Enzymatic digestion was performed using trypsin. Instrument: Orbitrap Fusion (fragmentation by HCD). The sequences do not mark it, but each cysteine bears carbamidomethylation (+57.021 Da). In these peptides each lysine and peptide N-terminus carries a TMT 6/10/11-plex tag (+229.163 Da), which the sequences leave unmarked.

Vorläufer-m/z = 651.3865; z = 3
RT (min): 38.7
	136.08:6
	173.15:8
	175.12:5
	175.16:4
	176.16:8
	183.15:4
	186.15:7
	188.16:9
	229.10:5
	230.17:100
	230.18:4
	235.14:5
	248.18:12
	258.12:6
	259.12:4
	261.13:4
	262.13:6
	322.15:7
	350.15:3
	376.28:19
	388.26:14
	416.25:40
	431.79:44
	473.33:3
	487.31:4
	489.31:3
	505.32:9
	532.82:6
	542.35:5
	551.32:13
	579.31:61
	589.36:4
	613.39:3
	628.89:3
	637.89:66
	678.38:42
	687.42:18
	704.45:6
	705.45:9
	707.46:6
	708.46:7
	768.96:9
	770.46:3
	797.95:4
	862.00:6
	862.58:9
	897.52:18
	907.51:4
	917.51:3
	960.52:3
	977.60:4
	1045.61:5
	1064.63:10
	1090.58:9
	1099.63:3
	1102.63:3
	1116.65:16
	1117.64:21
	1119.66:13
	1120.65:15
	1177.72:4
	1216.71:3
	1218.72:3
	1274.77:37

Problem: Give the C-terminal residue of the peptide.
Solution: K, that is, lysine.

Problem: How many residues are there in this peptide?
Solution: Residue count: 10.

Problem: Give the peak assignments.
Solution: [(136.08, "immonium Y"), (230.17, "intact tag"), (376.28, "y1"), (388.26, "a1"), (416.25, "b1"), (431.79, "y3^2+"), (487.31, "y2-18"), (489.31, "y4^2+"), (505.32, "y2"), (532.82, "y5^2+"), (551.32, "a2"), (579.31, "b2"), (589.36, "y6^2+"), (628.89, "y7-18^2+"), (637.89, "y7^2+"), (678.38, "b3"), (687.42, "y8^2+"), (768.96, "y9^2+"), (770.46, "int PLSDK"), (862.58, "y3"), (977.60, "y4"), (1064.63, "y5"), (1090.58, "b7"), (1177.72, "y6"), (1274.77, "y7")]

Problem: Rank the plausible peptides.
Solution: WYVPLSDKEK
Reliability: high, 99%

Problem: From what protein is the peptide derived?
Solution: AP complex subunit sigma (Ap1s2, A0A8I5ZVG9), residues 18 to 27.

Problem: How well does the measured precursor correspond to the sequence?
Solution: The error is -0.5 ppm relative to the theoretical m/z of 651.3869.

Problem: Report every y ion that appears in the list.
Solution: y1, y2, y3, y4, y5, y6, y7, y8 and y9.

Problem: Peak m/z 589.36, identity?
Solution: It is y6^2+ at m/z 589.36: the last 6 residues (LSDKEK), charge 2+.